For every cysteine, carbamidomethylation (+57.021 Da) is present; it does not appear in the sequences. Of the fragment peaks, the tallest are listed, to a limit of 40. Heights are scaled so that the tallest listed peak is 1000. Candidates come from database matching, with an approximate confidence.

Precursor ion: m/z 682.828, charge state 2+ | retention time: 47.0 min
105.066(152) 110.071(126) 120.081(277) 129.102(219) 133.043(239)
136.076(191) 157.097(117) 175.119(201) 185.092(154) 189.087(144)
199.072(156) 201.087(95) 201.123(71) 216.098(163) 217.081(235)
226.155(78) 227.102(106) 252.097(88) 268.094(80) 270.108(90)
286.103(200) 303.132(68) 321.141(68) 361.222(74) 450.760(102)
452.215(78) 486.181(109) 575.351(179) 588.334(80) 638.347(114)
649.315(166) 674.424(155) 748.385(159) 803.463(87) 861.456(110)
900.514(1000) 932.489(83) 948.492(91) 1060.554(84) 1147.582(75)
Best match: [Acetyl]-ASSESLVTENASK
Conf.: 0.90
Competing matches: n/a
Calculated monoisotopic mass: 1363.6467 Da; Intensity explained: 15%; Organism: Dreissena polymorpha; Stretches of unproven order: A1-S2, S3-E4, S5-L6, T8-K13
Ion assignments: y6 649.315; y7 +V 748.385; y9 +SL 948.492; b2 +[Acetyl]-AS 201.087; y1-H2O 129.102; b3-H2O 270.108; b5-H2O 486.181

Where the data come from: Origin (species): Dreissena polymorpha. The proteins had been digested by trypsin. The mass spectrometer used for acquisition was Q Exactive.